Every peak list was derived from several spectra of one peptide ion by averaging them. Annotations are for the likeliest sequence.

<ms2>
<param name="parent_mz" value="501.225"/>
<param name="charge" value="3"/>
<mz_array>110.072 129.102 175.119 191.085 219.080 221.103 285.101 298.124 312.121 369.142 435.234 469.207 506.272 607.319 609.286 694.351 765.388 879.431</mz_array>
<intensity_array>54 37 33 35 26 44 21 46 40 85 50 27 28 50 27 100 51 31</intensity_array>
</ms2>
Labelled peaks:
mz,ion
175.119,y1+
435.234,y3+
506.272,y4+
607.319,y5+
694.351,y6+
765.388,y7+
879.431,y8+
609.286,y12++
285.101,b2+
312.121,b6++
369.142,b7++
221.103,b2-CH4SO+
110.072,Imm-H
Interpretation: M[+15.9949]HGGSHNASTAPYR 99%
Modified residues: oxidation on M1; Matched intensity: 78%; Bonds covered: 8 of 13; Protein: Protease 3 (ptrA, P05458); Location: 113-126; Species: Escherichia coli

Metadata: The material is from Escherichia coli. Fragment ions were generated by HCD.